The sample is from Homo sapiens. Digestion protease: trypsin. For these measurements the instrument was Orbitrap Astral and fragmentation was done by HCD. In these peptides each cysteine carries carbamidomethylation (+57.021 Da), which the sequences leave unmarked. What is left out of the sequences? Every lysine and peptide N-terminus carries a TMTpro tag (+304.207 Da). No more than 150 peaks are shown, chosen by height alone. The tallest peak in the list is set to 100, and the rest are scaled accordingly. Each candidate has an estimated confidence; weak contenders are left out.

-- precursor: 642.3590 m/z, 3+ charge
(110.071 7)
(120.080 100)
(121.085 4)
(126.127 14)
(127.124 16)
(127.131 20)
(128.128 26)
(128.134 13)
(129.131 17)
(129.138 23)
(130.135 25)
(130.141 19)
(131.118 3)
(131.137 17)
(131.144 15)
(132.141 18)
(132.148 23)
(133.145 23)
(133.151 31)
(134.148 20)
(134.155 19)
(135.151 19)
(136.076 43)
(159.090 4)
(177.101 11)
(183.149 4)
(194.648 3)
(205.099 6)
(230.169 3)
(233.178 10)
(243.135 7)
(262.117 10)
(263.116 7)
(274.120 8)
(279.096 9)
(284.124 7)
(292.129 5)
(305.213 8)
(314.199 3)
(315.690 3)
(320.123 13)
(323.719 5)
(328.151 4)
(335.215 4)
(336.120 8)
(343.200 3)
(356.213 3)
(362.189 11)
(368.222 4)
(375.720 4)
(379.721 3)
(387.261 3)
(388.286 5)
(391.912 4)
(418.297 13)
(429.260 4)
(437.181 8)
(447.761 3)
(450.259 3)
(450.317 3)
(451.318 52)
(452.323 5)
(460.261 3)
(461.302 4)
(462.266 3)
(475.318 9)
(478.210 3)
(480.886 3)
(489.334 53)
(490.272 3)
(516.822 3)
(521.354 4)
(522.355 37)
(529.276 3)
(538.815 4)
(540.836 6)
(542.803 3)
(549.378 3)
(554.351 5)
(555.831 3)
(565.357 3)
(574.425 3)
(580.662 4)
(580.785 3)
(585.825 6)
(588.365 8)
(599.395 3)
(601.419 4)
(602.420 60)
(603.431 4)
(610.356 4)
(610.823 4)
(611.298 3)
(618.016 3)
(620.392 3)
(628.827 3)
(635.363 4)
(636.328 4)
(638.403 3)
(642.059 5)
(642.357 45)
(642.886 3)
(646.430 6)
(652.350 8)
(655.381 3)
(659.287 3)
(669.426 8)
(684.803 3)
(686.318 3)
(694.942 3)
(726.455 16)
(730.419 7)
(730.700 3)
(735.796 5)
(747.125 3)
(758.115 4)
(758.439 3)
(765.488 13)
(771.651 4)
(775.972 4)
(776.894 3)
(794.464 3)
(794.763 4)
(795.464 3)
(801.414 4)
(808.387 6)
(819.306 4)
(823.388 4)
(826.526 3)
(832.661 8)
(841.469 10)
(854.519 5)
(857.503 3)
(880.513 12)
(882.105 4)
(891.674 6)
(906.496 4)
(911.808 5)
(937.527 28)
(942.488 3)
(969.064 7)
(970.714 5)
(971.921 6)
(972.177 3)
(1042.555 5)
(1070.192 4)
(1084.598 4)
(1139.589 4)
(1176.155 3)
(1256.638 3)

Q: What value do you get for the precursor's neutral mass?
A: The calculation (m/z − 1.00728) × 3 returns 1924.055 Da.

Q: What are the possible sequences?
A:
1. LAIYDGFDGFAK (confident, 99%)

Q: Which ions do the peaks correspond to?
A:
451.318: y1
522.355: y2
669.426: y3
335.215: y3++
726.455: y4
841.469: y5
418.297: b1
489.334: b2
602.420: b3
765.488: b4
880.513: b5
937.527: b6
1084.598: b7
1256.638: b9
574.425: a3
642.357: prec+++
177.101: int(GF-CO)
205.099: int(GF)
279.096: int(YD)
320.123: int(DGF)
336.120: int(YDG)
120.080: immonium F
136.076: immonium Y
305.213: tag ion
126.127: tag reporter
127.124: tag reporter
127.131: tag reporter
128.128: tag reporter
128.134: tag reporter
129.131: tag reporter
129.138: tag reporter
130.135: tag reporter
130.141: tag reporter
131.137: tag reporter
131.144: tag reporter
132.141: tag reporter
132.148: tag reporter
133.145: tag reporter
133.151: tag reporter
134.148: tag reporter
134.155: tag reporter
135.151: tag reporter
121.085: immonium F M+1
452.323: y1 M+1

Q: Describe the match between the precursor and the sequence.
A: Error in ppm: -2.1 (calculated m/z 642.3603).

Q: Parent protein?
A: ATP-dependent 6-phosphofructokinase, platelet type (PFKP, Q01813), residues 444 to 455.

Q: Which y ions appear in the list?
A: y1, y2, y3, y4 and y5.